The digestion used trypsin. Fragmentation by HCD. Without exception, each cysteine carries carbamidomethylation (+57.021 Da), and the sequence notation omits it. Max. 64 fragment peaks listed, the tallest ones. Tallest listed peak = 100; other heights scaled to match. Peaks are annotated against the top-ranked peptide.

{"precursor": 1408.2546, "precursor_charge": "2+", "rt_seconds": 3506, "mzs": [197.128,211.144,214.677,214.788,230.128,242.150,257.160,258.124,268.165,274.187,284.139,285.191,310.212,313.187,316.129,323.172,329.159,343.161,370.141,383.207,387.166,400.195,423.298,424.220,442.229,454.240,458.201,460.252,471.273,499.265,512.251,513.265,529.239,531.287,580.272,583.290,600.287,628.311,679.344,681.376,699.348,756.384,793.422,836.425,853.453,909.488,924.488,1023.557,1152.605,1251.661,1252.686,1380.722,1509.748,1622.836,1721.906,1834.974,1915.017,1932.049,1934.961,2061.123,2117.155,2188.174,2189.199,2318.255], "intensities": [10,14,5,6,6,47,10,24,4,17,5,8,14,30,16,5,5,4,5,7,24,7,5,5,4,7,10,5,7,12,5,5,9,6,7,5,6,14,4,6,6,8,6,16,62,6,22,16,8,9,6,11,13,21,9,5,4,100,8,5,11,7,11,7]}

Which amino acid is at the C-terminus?
Arginine, i.e. R.

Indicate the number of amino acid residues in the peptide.
27 residues in total.

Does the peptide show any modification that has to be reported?
Nope.

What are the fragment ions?
274.187 [y_2], 460.252 [y_4], 531.287 [y_5], 853.453 [y_8], 924.488 [y_9], 1023.557 [y_10], 1152.605 [y_11], 1251.661 [y_12], 1380.722 [y_13], 1509.748 [y_14], 1622.836 [y_15], 1721.906 [y_16], 1834.974 [y_17], 1932.049 [y_18], 2117.155 [y_20], 2188.174 [y_21], 242.150 [b_3], 313.187 [b_4], 499.265 [b_5], 628.311 [b_6], 699.348 [b_7], 257.160 [y_2-NH3], 836.425 [y_8-NH3], 909.488 [y_17-NH3^2], 1915.017 [y_18-NH3], 285.191 [a_4], 471.273 [a_5], 211.144 [int(PL)], 230.128 [int(AW-CO)], 258.124 [int(AW)], 268.165 [int(VAP)], 310.212 [int(PLV)], 316.129 [int(WE)], 323.172 [int(PPQ)], 387.166 [int(AWE)], 423.298 [int(PLVI)], 458.201 [int(AWEA)], 580.272 [int(PPQAGE)], 681.376 [int(PLVIEE)]

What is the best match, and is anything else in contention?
{"AAVAWEAGKPLVIEEVEVAPPQAGEVR": "99%"}

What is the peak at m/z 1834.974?
That's y_17 at m/z 1834.974, in other words the last 17 residues (LVIEEVEVAPPQAGEVR), charge 1+.